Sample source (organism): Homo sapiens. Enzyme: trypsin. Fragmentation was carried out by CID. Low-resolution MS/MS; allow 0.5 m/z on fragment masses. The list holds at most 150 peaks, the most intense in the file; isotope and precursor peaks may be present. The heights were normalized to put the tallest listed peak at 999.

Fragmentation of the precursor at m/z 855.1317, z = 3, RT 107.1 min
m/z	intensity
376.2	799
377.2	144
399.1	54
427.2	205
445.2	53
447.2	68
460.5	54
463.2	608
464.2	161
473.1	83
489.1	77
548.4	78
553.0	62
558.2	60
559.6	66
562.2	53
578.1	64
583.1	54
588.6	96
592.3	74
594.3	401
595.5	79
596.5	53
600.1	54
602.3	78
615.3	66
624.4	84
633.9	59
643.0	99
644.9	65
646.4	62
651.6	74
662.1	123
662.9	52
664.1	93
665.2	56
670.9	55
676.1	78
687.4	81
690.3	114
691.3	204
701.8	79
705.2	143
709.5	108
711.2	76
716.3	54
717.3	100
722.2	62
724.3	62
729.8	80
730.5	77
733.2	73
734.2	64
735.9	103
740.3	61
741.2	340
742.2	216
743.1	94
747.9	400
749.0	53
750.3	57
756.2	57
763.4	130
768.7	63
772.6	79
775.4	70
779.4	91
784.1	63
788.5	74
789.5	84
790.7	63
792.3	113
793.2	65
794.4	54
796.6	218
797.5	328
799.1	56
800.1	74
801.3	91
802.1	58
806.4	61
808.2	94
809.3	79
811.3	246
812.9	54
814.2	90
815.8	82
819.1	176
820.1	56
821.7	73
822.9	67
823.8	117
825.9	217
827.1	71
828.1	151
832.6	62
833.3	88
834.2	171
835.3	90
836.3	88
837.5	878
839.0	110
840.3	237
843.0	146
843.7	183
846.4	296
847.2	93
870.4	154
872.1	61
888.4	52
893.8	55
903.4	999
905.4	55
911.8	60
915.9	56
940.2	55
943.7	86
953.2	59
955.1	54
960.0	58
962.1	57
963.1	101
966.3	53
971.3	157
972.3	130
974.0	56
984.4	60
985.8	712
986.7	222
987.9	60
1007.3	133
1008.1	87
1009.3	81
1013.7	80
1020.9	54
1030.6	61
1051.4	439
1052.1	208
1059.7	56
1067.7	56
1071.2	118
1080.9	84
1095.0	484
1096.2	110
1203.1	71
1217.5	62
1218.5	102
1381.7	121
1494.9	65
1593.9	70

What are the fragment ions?
376.2: y1 +K[TMT6plex]
463.2: y2 +S
594.3: y3 +M
870.4: y5 +EF
730.5: y10++
779.4: y11++ +P
843.7: y12++ +E
1007.3: b7
691.3: b10++ +PIY
747.9: b11++ +I
985.8: b15++
1051.4: b16++ +M
1095.0: b17++ +S
377.2: y1 M+1

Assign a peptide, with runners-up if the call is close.
[TMT6plex]-YAVVSEEPIYIVTEFMSK[TMT6plex]
Estimated probability: 0.99
Alternative assignments: none

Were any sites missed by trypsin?
Zero.